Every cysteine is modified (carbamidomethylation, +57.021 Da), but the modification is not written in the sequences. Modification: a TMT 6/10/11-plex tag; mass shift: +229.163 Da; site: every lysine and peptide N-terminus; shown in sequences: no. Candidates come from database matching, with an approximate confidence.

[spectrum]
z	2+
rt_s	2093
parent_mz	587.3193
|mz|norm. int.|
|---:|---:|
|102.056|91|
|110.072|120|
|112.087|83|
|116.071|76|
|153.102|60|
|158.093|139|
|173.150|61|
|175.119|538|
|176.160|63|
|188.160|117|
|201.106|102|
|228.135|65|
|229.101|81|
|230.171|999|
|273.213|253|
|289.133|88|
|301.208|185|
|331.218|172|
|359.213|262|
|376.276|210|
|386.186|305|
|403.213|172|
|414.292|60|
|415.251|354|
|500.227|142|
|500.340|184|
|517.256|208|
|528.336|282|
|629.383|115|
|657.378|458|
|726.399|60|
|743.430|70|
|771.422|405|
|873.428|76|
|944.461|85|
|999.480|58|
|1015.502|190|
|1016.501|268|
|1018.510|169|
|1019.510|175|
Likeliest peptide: ANLENPMR
Confidence: 99%
Mass error: +5.6 ppm
Matched intensity: 71%
Protein match: Pyruvate dehydrogenase protein X component, mitochondrial (Pdhx, Q8BKZ9)
Species: Mus musculus
Order taken from the database: P6-M7
Ions assigned: 102.056 imm. E; 112.087 imm. R-NH3; 158.093 y1-NH3; 175.119 y1; 201.106 internal-PM-CO; 228.135 internal-NL; 229.101 internal-PM; 230.171 whole tag; 273.213 a1; 289.133 y2-NH3; 301.208 b1; 386.186 y3-NH3; 403.213 y3; 415.251 b2; 500.227 y4-NH3; 500.340 a3; 517.256 y4; 528.336 b3; 629.383 a4; 657.378 b4; 743.430 a5; 771.422 b5; 873.428 y7

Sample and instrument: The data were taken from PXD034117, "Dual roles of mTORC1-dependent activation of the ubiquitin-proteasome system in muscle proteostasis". The sample was obtained from Mus musculus. The sample: material: skeletal muscle. Protein cleavage by trypsin. Note that the instrument was Q Exactive HF.